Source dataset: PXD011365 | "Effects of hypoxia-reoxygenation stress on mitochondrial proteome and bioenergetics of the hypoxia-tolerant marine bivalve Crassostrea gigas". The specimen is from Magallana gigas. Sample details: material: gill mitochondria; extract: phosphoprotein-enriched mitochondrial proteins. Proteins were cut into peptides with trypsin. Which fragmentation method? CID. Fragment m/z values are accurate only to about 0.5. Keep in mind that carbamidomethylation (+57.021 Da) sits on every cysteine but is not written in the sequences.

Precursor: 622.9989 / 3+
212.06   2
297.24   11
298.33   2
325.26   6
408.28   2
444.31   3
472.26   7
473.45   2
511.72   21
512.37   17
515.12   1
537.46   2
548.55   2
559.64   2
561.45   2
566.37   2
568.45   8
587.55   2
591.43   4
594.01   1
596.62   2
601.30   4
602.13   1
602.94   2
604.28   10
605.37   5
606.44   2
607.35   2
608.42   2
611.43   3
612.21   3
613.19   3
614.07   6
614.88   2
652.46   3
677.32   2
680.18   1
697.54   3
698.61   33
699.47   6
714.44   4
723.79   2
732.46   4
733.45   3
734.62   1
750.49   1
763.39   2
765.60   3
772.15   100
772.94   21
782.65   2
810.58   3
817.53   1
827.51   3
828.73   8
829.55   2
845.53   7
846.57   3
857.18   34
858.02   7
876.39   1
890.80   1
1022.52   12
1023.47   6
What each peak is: [(652.46, "y5"), (765.60, "y6"), (1022.52, "y8"), (511.72, "y8²⁺"), (568.45, "y9²⁺"), (698.61, "y11²⁺"), (772.15, "y12²⁺"), (828.73, "y13²⁺"), (857.18, "y14²⁺"), (604.28, "y15³⁺"), (212.06, "b3"), (325.26, "b4"), (472.26, "b5"), (732.46, "b7"), (845.53, "b8"), (601.30, "b6-H2O"), (827.51, "b8-H2O"), (297.24, "a4"), (444.31, "a5"), (473.45, "b5 M+1"), (602.13, "b6-H2O M+1"), (846.57, "b8 M+1"), (1023.47, "y8 M+1")]
Suggested sequence: GPGLFFILPCIDDFKK
Est. probability: 99%
Chemical formula: C90H135N19O22S
Monoisotopic mass: 1865.9750 Da
Mass error: -0.1 ppm
Intensity explained: 69%
Precursor neutral mass: 1865.975 Da
Residues whose order the peaks leave open: F6-I7, P9-C10, D12-K16